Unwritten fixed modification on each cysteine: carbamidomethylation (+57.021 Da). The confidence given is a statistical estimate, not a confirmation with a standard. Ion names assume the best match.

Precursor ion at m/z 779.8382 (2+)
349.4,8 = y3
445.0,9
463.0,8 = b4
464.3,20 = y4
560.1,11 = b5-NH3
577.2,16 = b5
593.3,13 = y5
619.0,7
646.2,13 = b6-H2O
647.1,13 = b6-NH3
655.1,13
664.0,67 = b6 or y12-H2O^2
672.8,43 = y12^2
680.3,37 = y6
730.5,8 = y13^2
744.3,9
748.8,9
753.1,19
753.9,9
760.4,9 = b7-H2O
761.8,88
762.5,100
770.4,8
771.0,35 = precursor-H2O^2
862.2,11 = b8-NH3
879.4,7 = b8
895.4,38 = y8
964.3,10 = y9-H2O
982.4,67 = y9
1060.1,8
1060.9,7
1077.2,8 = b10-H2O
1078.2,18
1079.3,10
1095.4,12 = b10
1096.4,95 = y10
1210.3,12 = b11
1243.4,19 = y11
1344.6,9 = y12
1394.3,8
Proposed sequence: VDTFNSNTSEDTTK
Reliability: 99%
Alternatives: none close
Modified residues: none; Elemental formula: C63H99N17O29; Share of listed intensity explained: 65%; Backbone bonds with an ion: 10 of 13; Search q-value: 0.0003; Measured neutral mass: 1557.662 Da; Order taken from the database: N7-T8, T12-K14

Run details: Material from Oryza sativa was analysed. Recorded for this sample: material: undifferentiated cultured cells; extract: tryptic digest; fraction: IEF fraction 1. Protease: trypsin. The experiment used LTQ Orbitrap as its mass spectrometer. Fragments were measured at unit resolution, so match them within 0.5 m/z.